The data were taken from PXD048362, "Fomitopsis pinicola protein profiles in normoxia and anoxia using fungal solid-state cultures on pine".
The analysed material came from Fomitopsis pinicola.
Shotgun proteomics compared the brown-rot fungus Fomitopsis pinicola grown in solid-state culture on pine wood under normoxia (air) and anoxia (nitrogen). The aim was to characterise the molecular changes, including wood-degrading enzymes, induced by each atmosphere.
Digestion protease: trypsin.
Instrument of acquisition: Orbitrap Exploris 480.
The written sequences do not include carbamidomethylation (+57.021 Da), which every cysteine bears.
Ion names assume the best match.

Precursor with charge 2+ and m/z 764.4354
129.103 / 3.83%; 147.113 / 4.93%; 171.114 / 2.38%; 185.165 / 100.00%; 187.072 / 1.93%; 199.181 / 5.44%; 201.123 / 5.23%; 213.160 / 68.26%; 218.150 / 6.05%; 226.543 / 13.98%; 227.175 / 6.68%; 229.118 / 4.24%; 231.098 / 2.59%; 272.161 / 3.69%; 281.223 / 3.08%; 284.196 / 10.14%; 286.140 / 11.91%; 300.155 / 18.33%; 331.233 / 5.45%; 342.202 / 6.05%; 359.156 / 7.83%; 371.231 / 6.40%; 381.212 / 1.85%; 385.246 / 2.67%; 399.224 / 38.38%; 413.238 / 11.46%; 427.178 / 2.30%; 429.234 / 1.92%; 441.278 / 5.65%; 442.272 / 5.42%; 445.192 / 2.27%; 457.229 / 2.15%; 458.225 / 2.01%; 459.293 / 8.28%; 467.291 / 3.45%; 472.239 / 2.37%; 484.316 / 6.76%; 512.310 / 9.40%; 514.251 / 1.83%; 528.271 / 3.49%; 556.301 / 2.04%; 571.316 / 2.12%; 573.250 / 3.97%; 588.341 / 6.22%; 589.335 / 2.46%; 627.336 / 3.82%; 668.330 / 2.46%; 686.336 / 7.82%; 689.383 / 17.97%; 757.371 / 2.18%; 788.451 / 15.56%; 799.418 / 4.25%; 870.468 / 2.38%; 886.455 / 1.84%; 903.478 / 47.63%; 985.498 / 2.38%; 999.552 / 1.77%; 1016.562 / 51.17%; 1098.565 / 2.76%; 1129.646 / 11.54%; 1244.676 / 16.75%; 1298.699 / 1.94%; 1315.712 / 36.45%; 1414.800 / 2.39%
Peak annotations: 147.113 is y1+ +K, 218.150 is y2+ +A, 331.233 is y3+ +L, 459.293 is y4+ +Q, 588.341 is y5+ +E, 689.383 is y6+ +T, 788.451 is y7+ +V, 903.478 is y8+ +D, 1016.562 is y9+ +I, 1129.646 is y10+ +I, 1244.676 is y11+ +D, 1315.712 is y12+ +A, 213.160 is b2+ +LV, 284.196 is b3+ +A, 399.224 is b4+ +D, 512.310 is b5+ +I, 129.103 is y1-H2O+, 201.123 is y2-NH3+, 886.455 is y8-NH3+, 381.212 is b4-H2O+, 185.165 is a2+, 371.231 is a4+, 484.316 is a5+, 171.114 is internal-VA, 187.072 is internal-AD, 199.181 is internal-II-CO, 227.175 is internal-II, 229.118 is internal-DI, 231.098 is internal-TE, 286.140 is internal-VAD, 300.155 is internal-ADI, 342.202 is internal-DII, 359.156 is internal-TEQ, 413.238 is internal-ADII, 429.234 is internal-IDVT, 445.192 is internal-DVTE, 457.229 is internal-DIID, 458.225 is internal-VTEQ, 472.239 is internal-TEQL
Peptide call: LVADIIDVTEQLAK - near certain
Modifications: none | Formula: C68H118N16O23 | Calculated monoisotopic mass: 1526.8556 Da | Error: +0.4 ppm | Explained intensity: 86% | Bonds covered: 12 of 13 | Protein: Glutamate decarboxylase (FOMPIDRAFT_1056929, S8ESI2) | Residues the ladder does not order: L1-V2